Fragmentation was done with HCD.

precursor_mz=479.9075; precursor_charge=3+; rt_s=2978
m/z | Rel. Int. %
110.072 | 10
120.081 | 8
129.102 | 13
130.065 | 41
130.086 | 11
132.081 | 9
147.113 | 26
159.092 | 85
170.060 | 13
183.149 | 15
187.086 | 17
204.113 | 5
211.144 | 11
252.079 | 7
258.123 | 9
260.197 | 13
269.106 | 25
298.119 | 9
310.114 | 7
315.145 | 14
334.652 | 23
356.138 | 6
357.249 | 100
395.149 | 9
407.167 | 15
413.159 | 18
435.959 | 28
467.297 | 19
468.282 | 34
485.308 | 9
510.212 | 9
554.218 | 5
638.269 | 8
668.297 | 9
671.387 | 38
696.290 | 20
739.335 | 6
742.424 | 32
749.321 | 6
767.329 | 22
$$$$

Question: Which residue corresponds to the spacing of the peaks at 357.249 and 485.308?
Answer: Gap of 128.059 observed, consistent with residue mass 128.059 for glutamine (Q).

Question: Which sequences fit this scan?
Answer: MHSGPWAWQPLK (confidence 99%)

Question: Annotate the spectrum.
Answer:
147.113: y1
260.197: y2
357.249: y3
485.308: y4
671.387: y5
742.424: y6
269.106: b2
356.138: b3
413.159: b4
510.212: b5
696.290: b6
767.329: b7
129.102: y1-H2O
130.086: y1-NH3
467.297: y4-H2O
468.282: y4-NH3
395.149: b4-H2O
749.321: b7-H2O
668.297: a6
739.335: a7
183.149: int(PL-CO)
211.144: int(PL)
258.123: int(WA)
315.145: int(WQ)
110.072: immonium H
159.092: immonium W

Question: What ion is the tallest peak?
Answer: m/z 357.249: y3, the last 3 residues (PLK), charge 1+.

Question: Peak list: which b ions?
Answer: b2, b3, b4, b5, b6 and b7.